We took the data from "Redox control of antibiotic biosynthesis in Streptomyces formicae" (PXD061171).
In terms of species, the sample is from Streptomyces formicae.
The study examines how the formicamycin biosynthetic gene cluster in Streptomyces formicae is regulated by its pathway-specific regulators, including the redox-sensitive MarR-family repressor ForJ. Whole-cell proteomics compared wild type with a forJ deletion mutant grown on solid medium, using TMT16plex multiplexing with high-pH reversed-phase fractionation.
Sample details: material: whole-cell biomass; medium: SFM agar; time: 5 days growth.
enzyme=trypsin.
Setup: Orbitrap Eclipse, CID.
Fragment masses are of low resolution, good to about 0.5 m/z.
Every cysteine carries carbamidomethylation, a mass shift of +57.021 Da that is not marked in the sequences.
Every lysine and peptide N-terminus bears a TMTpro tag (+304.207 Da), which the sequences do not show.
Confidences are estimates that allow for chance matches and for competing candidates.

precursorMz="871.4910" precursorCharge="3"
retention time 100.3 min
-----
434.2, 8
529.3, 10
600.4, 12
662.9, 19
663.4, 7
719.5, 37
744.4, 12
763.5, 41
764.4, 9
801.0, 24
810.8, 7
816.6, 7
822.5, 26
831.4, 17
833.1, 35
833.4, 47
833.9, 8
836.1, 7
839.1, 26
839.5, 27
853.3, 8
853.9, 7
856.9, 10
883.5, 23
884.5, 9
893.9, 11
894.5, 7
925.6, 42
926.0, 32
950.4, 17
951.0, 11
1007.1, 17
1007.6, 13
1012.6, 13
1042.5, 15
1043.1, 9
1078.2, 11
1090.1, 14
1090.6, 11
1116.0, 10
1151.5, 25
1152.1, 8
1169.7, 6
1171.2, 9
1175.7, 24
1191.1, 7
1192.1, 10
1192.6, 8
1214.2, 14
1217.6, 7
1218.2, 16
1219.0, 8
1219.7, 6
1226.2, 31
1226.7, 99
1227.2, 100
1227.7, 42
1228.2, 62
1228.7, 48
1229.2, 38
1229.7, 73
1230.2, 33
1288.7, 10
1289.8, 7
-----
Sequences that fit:
1. ELTDKELYEGLLAAWRP - very strong
Modified residues: only the fixed ones
Formula: C108[13C]14H192N24[15N]4O34
Intensity explained: 31%
Bonds covered: 13 of 16
Protein: VWFA domain-containing protein (KY5_4166c, A0A291QCI0)
Peak assignments: y4 (529.3), y5 (600.4), y8 (883.5), y9 (1012.6), y10 (1175.7), y11 (1288.7), y13(2+) (925.6), y16(2+) (1090.1), b1 (434.2), b4 (763.5), b6(2+) (662.9), b7(2+) (719.5), b8(2+) (801.0), b10(2+) (893.9), b11(2+) (950.4), b12(2+) (1007.1), b13(2+) (1042.5), b14(2+) (1078.2), b15(2+) (1171.2), b16(3+) (833.4), b4+i (764.4), y8+i (884.5), y11+i (1289.8)